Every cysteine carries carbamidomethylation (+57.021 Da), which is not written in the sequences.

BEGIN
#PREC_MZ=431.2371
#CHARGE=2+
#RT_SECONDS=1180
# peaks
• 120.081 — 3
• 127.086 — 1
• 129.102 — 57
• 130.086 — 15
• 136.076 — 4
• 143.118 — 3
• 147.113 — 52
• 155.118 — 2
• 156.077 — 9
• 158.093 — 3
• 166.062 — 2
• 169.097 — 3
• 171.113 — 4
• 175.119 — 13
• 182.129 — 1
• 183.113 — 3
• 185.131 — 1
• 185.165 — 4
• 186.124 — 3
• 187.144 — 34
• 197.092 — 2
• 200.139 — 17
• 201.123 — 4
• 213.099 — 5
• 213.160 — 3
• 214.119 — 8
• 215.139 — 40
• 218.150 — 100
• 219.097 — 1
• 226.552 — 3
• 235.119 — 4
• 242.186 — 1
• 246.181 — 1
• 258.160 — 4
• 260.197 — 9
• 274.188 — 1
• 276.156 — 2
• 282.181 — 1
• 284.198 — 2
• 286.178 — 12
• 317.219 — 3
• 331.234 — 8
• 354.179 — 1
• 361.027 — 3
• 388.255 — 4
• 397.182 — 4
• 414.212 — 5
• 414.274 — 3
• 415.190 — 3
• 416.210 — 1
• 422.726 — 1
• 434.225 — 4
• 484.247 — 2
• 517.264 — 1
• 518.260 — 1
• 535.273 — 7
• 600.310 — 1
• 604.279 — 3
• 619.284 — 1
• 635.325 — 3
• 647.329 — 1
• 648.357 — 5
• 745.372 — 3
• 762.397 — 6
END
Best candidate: VNITGTEK
ID confidence: almost certain
Chemical formula: C36H64N10O14
Monoisotopic mass: 860.4603 Da
Explained intensity: 33%
Cleavages seen: 6 of 7
Source protein: Type I restriction enzyme endonuclease subunit (Ferpe_0555, H9UAZ7)
Protein positions: 152-159
Stretches of unproven order: G5-T6
Peak labels:
129.102: y1-H2O
130.086: y1-NH3
147.113: y1
186.124: a2
197.092: b2-NH3
214.119: b2
276.156: y2
416.210: y4-H2O
422.726: precursor-NH3^2
434.225: y4
517.264: y5-H2O
535.273: y5
648.357: y6
745.372: y7-NH3
762.397: y7

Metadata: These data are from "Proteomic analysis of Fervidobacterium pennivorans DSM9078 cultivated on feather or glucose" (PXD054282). In terms of species, the sample is from Fervidobacterium pennivorans DSM 9078. Conditions of this sample: strain: DSM 9078; genome: CP003260. The proteins had been digested by trypsin. Instrument for these spectra: Orbitrap Exploris 480.